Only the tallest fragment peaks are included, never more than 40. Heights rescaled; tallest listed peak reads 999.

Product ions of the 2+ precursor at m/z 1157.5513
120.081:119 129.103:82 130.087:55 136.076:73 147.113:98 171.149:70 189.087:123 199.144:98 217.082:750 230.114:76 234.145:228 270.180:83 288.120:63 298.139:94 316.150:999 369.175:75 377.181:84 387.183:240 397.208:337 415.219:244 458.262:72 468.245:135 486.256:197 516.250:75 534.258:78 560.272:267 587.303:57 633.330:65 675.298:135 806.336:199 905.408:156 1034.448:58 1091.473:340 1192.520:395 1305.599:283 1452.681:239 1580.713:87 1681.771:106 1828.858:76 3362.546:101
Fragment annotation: 120.081: imm F, 129.103: y1-H2O, 130.087: y1-NH3, 136.076: imm Y, 147.113: y1, 171.149: int(VV-CO), 189.087: a2, 199.144: int(VV), 217.082: b2, 230.114: int(TQ), 234.145: y2, 270.180: int(VVA), 288.120: int(TGE), 298.139: b3-H2O, 316.150: b3, 377.181: int(FTQ), 397.208: y3, 415.219: b4, 458.262: a5, 468.245: b5-H2O, 486.256: b5, 560.272: y4, 633.330: b6, 675.298: y5, 806.336: y6, 905.408: y7, 1034.448: y8, 1091.473: y9, 1192.520: y10, 1305.599: y11, 1452.681: y12, 1681.771: y14, 1828.858: y15
Candidate sequences: {"SEVVAFTQFLTGEVMDYYSK": 0.99}
Modified residues: none | Elemental formula: C106H156N22O34S | Calculated mass: 2313.0875 Da | Error: +0.2 ppm | Share of listed intensity explained: 90% | Protein match: Uncharacterized lipoprotein YerH (yerH, O34629) | Position in protein: 343-362 | Precursor neutral mass: 2313.088 Da | Order taken from the database: S1-E2, T7-Q8

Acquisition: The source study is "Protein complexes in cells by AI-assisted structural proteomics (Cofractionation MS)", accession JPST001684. The analysed material came from Bacillus subtilis subsp. subtilis str. 168. B. subtilis 168 cells crosslinked in cell with DSSO or untreated, lysed, native size-exclusion co-fractionation, trypsin digestion, C18 cleanup; label-free LC-MS/MS on Q Exactive HF with Ultimate 3000, 90 min gradient; MaxQuant peak lists. The protease here was trypsin.